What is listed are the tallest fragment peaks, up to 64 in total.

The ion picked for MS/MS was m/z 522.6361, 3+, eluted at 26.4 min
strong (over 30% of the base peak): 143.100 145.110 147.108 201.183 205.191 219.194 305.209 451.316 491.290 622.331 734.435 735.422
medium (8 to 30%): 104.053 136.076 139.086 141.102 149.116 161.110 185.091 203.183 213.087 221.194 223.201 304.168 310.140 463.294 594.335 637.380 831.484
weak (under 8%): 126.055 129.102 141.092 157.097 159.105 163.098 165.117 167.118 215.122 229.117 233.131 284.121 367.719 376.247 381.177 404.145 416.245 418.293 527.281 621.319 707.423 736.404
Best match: [iTRAQ8plex]-WMIPPDAK[iTRAQ8plex]
Assignment confidence: very high, 99%
Molecular formula: C59[13C]14H116N16[15N]2O17S
Share of listed intensity explained: 39%
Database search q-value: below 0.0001
Order not fixed by the main ion series: D6-A7
Marked peaks:
104.05 → imm M
284.12 → int(PDA)
305.21 → intact tag
310.14 → int(PPD)
367.72 → y4++
381.18 → int(PPDA)
416.25 → y5++
451.32 → y1
463.29 → a1
491.29 → b1
594.34 → a2
622.33 → b2
637.38 → y3
707.42 → a3
734.44 → y4
831.48 → y5

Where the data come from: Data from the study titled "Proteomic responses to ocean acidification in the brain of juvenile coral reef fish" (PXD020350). This sample is of Acanthochromis polyacanthus origin. Sample conditions: material: whole brain; time: juvenile, 5 weeks old; extract: protein, tryptic peptides, SCX fractionated; mixed channels: control and elevated CO2 (short-term, long-term, inter-generational) for sensitive and tolerant parental phenotypes. The digest was prepared with trypsin. Acquired on Q Exactive HF.